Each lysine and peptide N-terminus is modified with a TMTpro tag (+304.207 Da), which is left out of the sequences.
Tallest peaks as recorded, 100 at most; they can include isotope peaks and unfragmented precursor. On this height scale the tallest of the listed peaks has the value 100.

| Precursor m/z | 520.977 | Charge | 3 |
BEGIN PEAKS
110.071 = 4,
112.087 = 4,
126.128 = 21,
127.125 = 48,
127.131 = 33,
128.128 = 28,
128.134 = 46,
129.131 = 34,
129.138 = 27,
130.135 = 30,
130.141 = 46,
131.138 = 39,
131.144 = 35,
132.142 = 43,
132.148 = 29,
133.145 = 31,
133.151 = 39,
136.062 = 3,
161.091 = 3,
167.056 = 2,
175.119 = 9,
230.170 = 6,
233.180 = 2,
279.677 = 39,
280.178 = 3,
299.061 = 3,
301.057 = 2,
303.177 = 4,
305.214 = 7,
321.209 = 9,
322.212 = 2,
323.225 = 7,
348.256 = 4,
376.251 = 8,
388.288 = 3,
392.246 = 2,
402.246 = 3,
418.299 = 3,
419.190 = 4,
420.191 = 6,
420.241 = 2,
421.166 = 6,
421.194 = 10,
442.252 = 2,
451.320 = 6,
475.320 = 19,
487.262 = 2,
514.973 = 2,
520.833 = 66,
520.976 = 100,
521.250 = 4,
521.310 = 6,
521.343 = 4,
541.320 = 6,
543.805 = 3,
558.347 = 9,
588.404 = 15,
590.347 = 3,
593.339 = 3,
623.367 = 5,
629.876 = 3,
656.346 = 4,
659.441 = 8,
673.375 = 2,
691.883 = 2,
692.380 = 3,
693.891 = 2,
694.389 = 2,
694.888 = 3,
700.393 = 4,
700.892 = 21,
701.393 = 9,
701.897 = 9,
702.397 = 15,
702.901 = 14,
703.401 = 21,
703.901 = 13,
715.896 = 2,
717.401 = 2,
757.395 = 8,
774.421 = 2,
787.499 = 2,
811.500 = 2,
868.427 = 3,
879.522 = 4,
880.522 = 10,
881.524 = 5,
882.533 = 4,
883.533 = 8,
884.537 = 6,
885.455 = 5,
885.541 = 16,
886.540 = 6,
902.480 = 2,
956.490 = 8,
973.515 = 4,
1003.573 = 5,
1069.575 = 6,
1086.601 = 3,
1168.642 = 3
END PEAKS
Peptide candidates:
  AVLAQTDVRQR (prob. 99%)
Modified residues: only the fixed ones
Chemical formula: C60[13C]7H118N20[15N]2O20
Theoretical neutral mass: 1559.9068 Da
Matched intensity: 70%
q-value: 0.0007
Organism: Homo sapiens
Neutral mass: 1559.909 Da
Termini: one end was not made by the enzyme
Marked peaks: 175.12 y1; 303.18 y2; 558.35 y4; 279.68 y4++; 673.38 y5; 774.42 y6; 902.48 y7; 973.52 y8; 487.26 y8++; 1086.60 y9; 543.81 y9++; 593.34 y10++; 376.25 b1; 475.32 b2; 588.40 b3; 659.44 b4; 787.50 b5; 1003.57 b7; 629.88 b9++; 442.25 y3-NH3; 541.32 y4-NH3; 656.35 y5-NH3; 757.40 y6-NH3; 885.46 y7-NH3; 956.49 y8-NH3; 1069.58 y9-NH3; 1168.64 y10-NH3; 348.26 a1; 514.97 precursor-H2O+++; 520.98 precursor+++; 112.09 Imm-R-NH3; 305.21 intact tag; 126.13 tag reporter; 127.13 tag reporter; 127.13 tag reporter; 128.13 tag reporter; 128.13 tag reporter; 129.13 tag reporter; 129.14 tag reporter; 130.14 tag reporter; 130.14 tag reporter; 131.14 tag reporter; 131.14 tag reporter; 132.14 tag reporter; 132.15 tag reporter; 133.15 tag reporter; 133.15 tag reporter; 280.18 y4++ 13C; 521.31 precursor+++ 13C

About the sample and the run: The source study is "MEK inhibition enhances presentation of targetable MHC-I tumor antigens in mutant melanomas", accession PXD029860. The sample comes from Homo sapiens. Experimental condition: strain: SK-MEL-28; material: melanoma cells. Proteins were digested with trypsin. MS2 spectra: HCD, acquired on Orbitrap Exploris 480.